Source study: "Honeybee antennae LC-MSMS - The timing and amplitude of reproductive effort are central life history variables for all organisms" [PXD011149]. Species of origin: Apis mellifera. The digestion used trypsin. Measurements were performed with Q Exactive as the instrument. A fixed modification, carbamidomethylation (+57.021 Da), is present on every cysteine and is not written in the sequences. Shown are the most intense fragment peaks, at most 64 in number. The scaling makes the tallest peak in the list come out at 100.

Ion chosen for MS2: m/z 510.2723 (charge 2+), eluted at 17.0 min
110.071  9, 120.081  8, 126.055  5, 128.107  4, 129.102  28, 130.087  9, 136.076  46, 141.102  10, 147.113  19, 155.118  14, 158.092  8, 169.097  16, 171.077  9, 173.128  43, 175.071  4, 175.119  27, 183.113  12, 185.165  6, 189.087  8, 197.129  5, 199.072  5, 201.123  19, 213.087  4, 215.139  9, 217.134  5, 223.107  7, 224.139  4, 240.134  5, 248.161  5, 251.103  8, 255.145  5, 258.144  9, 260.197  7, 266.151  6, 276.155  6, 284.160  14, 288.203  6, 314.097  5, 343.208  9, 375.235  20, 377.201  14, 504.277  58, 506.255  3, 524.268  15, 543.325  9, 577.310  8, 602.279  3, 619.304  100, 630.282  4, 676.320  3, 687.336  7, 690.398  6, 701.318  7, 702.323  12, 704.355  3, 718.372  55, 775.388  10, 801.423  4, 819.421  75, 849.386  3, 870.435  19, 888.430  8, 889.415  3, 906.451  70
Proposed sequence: LSTVDESLR [0.99]
PTMs: none | Monoisotopic mass: 1018.5295 Da | Error: +0.5 ppm | Explained intensity: 56% | Backbone bonds with an ion: 8 of 8 | Protein match: Uncharacterized protein LOC413056 (LOC413056, A0A7M7MY60) | Residues: 358-366 | Protein's organism: Apis mellifera | Precursor neutral mass: 1018.530 Da | Stretches of unproven order: none
Peak annotations:
110.071  9 (?), 120.081  8 (?), 126.055  5 (?), 128.107  4 (?), 129.102  28 (?), 130.087  9 (?), 136.076  46 (?), 141.102  10 (?), 147.113  19 (?), 155.118  14 (?), 158.092  8 (y1-17), 169.097  16 (?), 171.077  9 (int(ST-18)), 173.128  43 (a2), 175.071  4 (?), 175.119  27 (y1), 183.113  12 (b2-18), 185.165  6 (?), 189.087  8 (int(ST)), 197.129  5 (?), 199.072  5 (?), 201.123  19 (b2), 213.087  4 (?), 215.139  9 (?), 217.134  5 (?), 223.107  7 (?), 224.139  4 (?), 240.134  5 (?), 248.161  5 (?), 251.103  8 (?), 255.145  5 (?), 258.144  9 (?), 260.197  7 (?), 266.151  6 (?), 276.155  6 (?), 284.160  14 (b3-18), 288.203  6 (y2), 314.097  5 (?), 343.208  9 (?), 375.235  20 (y3), 377.201  14 (?), 504.277  58 (y4), 506.255  3 (?), 524.268  15 (?), 543.325  9 (?), 577.310  8 (?), 602.279  3 (y5-17), 619.304  100 (y5), 630.282  4 (?), 676.320  3 (?), 687.336  7 (?), 690.398  6 (?), 701.318  7 (?), 702.323  12 (?), 704.355  3 (?), 718.372  55 (y6), 775.388  10 (?), 801.423  4 (?), 819.421  75 (y7), 849.386  3 (?), 870.435  19 (?), 888.430  8 (?), 889.415  3 (?), 906.451  70 (y8)